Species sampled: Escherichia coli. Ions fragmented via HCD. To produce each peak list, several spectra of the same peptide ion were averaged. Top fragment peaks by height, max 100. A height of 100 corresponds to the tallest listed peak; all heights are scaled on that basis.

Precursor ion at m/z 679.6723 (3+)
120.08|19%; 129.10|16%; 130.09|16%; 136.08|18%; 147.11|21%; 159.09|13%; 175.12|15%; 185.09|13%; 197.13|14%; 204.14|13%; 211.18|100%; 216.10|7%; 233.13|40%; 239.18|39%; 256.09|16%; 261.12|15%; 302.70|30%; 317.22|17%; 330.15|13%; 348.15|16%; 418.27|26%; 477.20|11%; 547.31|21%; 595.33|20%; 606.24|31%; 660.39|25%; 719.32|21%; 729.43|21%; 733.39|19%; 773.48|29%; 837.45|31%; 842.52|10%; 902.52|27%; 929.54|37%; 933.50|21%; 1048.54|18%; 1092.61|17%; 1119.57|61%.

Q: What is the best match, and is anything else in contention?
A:
1. PSYEELSNSQELLETGIK	0.99

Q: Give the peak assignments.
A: [(129.10, "y1-H2O"), (130.09, "y1-NH3"), (136.08, "imm(Y)"), (147.11, "y1"), (185.09, "b2"), (317.22, "y3"), (330.15, "b3-H2O"), (348.15, "b3"), (418.27, "y4"), (477.20, "b4"), (547.31, "y5"), (606.24, "b5"), (660.39, "y6"), (719.32, "b6"), (773.48, "y7"), (902.52, "y8")]

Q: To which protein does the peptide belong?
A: ATP synthase subunit beta (atpD, P0ABB4), residues 115 to 132.

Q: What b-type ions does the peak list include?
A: b2, b3, b4, b5 and b6.

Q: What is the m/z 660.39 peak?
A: m/z 660.39: y6, the last 6 residues (LETGIK), charge 1+.